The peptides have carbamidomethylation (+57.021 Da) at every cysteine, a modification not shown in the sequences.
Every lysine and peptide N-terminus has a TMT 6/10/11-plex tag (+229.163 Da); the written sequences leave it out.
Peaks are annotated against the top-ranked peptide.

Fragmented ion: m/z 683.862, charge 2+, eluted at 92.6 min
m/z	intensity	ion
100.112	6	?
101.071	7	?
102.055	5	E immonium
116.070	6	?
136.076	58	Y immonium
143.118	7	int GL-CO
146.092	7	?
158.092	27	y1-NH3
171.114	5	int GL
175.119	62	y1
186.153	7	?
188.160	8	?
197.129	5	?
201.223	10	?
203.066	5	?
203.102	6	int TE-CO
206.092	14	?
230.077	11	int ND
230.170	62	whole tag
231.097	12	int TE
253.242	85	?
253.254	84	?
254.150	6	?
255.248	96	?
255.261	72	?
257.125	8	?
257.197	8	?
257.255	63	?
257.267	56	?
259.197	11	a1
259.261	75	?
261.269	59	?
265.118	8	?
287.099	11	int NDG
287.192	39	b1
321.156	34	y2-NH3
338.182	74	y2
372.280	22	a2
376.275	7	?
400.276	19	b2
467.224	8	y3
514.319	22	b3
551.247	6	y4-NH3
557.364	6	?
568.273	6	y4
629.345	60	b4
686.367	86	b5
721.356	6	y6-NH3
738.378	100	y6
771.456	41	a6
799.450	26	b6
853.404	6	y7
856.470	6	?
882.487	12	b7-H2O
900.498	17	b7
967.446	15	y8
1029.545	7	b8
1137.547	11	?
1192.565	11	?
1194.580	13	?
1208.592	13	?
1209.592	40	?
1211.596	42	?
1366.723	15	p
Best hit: GINDGLTEYR
ID confidence: 0.99
Formula: C56[13C]4H96N15[15N]O20
Share of listed intensity explained: 52%
Bond coverage: 9 of 9
Species: Mytilus galloprovincialis
Residues whose order the peaks leave open: none

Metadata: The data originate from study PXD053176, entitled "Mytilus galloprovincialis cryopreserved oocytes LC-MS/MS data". Species: Mytilus galloprovincialis. Conditions of this sample: material: oocytes; multiplexed conditions: seawater control, DMSO 1.5 M, ethylene glycol 1.5 M, each cryoprotectant with flash freezing or monitored slow freezing; fraction: 2. Enzyme used for proteolysis: trypsin. Recorded on LTQ Orbitrap Elite.